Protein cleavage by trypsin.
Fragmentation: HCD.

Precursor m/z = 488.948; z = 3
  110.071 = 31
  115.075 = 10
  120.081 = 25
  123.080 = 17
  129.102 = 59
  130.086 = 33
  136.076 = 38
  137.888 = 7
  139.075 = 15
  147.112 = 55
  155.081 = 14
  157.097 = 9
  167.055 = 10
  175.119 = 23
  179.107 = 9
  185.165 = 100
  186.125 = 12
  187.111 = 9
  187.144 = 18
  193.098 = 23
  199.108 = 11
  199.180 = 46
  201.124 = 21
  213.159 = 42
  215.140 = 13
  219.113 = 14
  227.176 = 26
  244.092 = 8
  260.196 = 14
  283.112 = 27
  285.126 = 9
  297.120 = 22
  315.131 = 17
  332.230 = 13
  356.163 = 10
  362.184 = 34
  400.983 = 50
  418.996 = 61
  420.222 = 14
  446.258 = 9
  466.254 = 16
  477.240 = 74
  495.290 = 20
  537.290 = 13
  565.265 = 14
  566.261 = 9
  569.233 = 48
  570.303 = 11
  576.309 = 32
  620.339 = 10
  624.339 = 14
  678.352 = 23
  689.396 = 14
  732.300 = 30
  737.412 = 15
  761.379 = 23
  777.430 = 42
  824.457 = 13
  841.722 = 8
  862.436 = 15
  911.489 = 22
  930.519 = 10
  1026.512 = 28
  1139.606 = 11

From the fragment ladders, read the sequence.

Precursor: m/z 488.948; charge: 3+; neutral mass: 1463.822 Da.

The y series is read from the C-terminus and starts from water plus a proton (19.018):
y1 147.112: +128.094 = K
y2 332.230: +185.118 = K(+57.02)
y3 495.290: +163.060 = Y
y4 624.339: +129.049 = E
y5 737.412: +113.073 = L/I
y6 824.457: +87.045 = S
y7 911.489: +87.032 = S
y8 1026.512: +115.023 = D
y9 1139.606: +113.094 = L/I
Step from the last y ion to MH+: 325.22 = a stretch that the mass alone does not identify

Putting the steps together: (325.22 Da)LDSSLEYK(+57.02)K. This is not a full sequence. L stands for leucine or isoleucine, which have the same mass.

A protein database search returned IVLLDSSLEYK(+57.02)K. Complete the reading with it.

325.22 = IVL (calculated 325.237)
Its calculated mass is 1463.824 Da, and the precursor gives 1463.822.

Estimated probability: 90%
Labelled peaks: 147.112 (y1), 332.230 (y2), 495.290 (y3), 624.339 (y4), 737.412 (y5), 824.457 (y6), 911.489 (y7), 1026.512 (y8), 1139.606 (y9), 570.303 (y9(2+)), 213.159 (b2), 129.102 (y1-18), 130.086 (y1-17), 185.165 (a2), 136.076 (immonium Y)